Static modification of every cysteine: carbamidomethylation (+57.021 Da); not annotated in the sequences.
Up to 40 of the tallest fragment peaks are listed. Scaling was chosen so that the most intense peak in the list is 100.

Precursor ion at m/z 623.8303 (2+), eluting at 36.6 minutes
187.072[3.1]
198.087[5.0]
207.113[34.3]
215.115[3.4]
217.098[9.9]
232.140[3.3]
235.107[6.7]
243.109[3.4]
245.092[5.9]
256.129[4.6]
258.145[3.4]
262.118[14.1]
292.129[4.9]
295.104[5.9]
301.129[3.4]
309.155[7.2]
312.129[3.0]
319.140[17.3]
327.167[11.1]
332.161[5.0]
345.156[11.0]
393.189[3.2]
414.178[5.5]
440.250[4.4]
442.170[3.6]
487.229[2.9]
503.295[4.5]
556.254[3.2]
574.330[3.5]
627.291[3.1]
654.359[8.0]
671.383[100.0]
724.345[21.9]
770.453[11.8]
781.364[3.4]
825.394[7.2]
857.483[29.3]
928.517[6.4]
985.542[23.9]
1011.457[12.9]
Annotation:
m/z 215.115: y2-NH3
m/z 232.140: y2
m/z 243.109: int. NGA
m/z 245.092: b2-NH3
m/z 256.129: int. PAS
m/z 258.145: int. ASV
m/z 262.118: b2
m/z 301.129: b3-H2O
m/z 319.140: b3
m/z 327.167: int. PASA
m/z 440.250: int. PASAI
m/z 503.295: y5
m/z 574.330: y6
m/z 654.359: y7-NH3
m/z 671.383: y7
m/z 770.453: y8
m/z 857.483: y9
m/z 928.517: y10
m/z 985.542: y11
Match: FNGASVPASAIGR
Est. probability: 0.99
PTMs: none
Elemental formula: C54H87N17O17
Theoretical neutral mass: 1245.6466 Da
Precursor mass error: -0.4 ppm
Cleavages seen: 8 of 12
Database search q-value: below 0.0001
Residues whose order the peaks leave open: F1-N2, S9-I11, G12-R13
Another precursor seems to contribute: SFGETPAYMSR [z=2] - b2 235.107, b3 292.129, y3 393.189, y4 556.254, y5 627.291, y6 724.345, y7 825.394, y9 1011.457

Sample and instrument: Biological source: Leishmania mexicana MHOM/GT/2001/U1103. Conditions of this sample: strain: MHOM/GT/2001/U1103 Cas9 T7; material: flagellar skeletons (axonemes) of promastigotes; genotype: parental (Cas9 T7); extract: detergent- and salt-insoluble flagellar skeleton fraction. The protease here was trypsin. Run on Q Exactive, fragmented with HCD.